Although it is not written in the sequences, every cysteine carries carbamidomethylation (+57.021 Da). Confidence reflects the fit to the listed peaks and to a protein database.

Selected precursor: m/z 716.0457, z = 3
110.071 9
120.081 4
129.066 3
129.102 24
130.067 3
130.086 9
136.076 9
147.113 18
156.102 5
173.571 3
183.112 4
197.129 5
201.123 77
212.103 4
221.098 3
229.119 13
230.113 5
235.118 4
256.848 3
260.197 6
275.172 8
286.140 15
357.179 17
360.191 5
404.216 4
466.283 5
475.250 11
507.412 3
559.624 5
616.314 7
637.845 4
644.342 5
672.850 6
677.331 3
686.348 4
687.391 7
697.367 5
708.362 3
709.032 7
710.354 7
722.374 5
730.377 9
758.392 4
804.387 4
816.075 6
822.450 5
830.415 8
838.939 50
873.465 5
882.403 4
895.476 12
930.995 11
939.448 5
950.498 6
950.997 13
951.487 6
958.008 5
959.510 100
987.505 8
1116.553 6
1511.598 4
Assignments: 147.113: y1, 275.172: y3, 404.216: y4, 475.250: y5, 687.391: y7, 873.465: y9, 987.505: y10, 1116.553: y11, 838.939: y16 2+, 895.476: y17 2+, 930.995: y18 2+, 959.510: y19 2+, 229.119: b2, 286.140: b3, 357.179: b4, 730.377: b14 2+, 129.102: y1-H2O, 130.086: y1-NH3, 830.415: y16-NH3 2+, 950.498: y19-H2O 2+, 950.997: y19-NH3 2+, 201.123: a2, 129.066: internal GA, 110.071: immonium H
Call: DIGAIPRVHAENGELVAEGAK
Confidence: firm
Formula: C92H152N28O31 | Mass error: -1.2 ppm | Matched intensity: 72% | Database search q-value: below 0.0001 | Source protein: Dihydropyrimidinase-related protein 5 (Dpysl5, Q9EQF6) | Protein's organism: Mus musculus | Precursor neutral mass: 2145.115 Da

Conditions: Species in the dataset: Homo sapiens and Mus musculus. Conditions of this sample: strain: C57BL/6; material: cerebellum; genotype: Sacs knockout; extract: whole tissue lysate (8 M urea); method: Orbitrap Exploris 480. Protein digestion was performed with trypsin. Note that fragmentation was by HCD.